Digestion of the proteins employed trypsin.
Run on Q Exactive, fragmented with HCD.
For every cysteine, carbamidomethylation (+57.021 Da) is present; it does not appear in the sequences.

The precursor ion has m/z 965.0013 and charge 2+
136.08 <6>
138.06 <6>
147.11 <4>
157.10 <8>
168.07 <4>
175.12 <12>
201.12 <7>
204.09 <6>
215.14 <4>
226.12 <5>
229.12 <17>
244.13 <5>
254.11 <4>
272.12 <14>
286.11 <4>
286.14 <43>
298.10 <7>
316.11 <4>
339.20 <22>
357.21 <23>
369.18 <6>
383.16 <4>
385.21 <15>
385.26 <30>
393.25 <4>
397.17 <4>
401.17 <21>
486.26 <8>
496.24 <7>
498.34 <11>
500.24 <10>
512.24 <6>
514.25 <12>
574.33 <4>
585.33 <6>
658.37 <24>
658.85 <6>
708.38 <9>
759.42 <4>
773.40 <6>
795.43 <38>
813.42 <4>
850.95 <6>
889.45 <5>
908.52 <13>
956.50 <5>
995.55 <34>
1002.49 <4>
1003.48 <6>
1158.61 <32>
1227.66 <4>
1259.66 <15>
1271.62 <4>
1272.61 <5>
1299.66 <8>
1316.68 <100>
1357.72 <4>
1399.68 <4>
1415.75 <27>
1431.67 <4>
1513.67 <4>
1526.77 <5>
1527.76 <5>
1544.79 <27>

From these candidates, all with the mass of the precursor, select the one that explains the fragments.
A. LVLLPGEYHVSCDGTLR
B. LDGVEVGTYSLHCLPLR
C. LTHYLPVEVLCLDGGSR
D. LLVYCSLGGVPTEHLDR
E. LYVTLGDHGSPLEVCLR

Best fit: B
Matched b and y ions per candidate: 1 for A, 21 for B, 2 for C, 2 for D and 2 for E.

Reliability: 99%
Fragment matches: immonium Y (136.08) | int GV (157.10) | y_1 (175.12) | a_2 (201.12) | b_2 (229.12) | int DGV (272.12) | b_3 (286.14) | a_4 (357.21) | b_4 (385.21) | y_3 (385.26) | int DGVE (401.17) | a_5 (486.26) | b_5-H2O (496.24) | y_4 (498.34) | b_5 (514.25) | y_5 (658.37) | y_11²⁺ (658.85) | y_12²⁺ (708.38) | y_6 (795.43) | y_14-H2O²⁺ (813.42) | y_15²⁺ (850.95) | y_7 (908.52) | prec-NH3²⁺ (956.50) | y_8 (995.55) | b_10-H2O (1003.48) | y_9 (1158.61) | y_10 (1259.66) | b_12 (1271.62) | y_11-NH3 (1299.66) | y_11 (1316.68) | y_12 (1415.75) | b_13 (1431.67) | y_13-H2O (1526.77) | y_13-NH3 (1527.76) | y_13 (1544.79)